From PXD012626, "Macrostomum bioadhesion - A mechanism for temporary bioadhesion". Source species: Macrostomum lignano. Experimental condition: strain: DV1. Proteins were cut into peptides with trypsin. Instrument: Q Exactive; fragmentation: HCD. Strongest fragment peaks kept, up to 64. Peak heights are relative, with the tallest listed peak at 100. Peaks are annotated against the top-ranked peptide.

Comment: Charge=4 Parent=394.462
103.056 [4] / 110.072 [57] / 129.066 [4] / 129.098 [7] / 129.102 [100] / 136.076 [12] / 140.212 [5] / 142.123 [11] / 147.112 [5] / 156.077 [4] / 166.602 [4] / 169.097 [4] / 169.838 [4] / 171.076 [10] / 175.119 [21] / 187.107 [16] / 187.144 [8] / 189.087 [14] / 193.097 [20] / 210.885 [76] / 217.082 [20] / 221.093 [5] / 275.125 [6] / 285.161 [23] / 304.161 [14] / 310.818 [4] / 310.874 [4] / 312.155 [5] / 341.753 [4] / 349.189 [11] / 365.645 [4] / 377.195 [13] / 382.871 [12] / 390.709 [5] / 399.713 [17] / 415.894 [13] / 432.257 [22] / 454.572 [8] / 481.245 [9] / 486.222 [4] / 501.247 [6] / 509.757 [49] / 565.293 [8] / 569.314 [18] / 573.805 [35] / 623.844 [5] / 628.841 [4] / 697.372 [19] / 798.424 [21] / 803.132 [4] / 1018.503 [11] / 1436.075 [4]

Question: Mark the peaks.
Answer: 110.072 -> imm H; 129.066 -> internal GA; 136.076 -> imm Y; 175.119 -> y1; 187.144 -> a2; 189.087 -> internal TD-CO; 193.097 -> internal GY-CO; 217.082 -> internal TD; 221.093 -> internal GY; 285.161 -> y4^2; 304.161 -> y2; 312.155 -> b3-H2O; 349.189 -> y6^2; 382.871 -> y10^3; 390.709 -> y7-H2O^2; 399.713 -> y7^2; 415.894 -> y11^3; 432.257 -> y3; 481.245 -> y8^2; 501.247 -> y9-NH3^2; 509.757 -> y9^2; 565.293 -> y10-NH3^2; 569.314 -> y4; 573.805 -> y10^2; 697.372 -> y6; 798.424 -> y7; 1018.503 -> y9

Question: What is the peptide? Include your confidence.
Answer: LTDVKGYTGAHKER (prob. 99%)

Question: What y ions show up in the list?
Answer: y1, y2, y3, y4, y6, y7, y8, y9, y10 and y11.

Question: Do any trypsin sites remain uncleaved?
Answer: Cleavage did not occur after K5 and K12; the total is 2.

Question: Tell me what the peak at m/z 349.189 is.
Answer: m/z 349.189 is y6^2: the last 6 residues (GAHKER), charge 2+.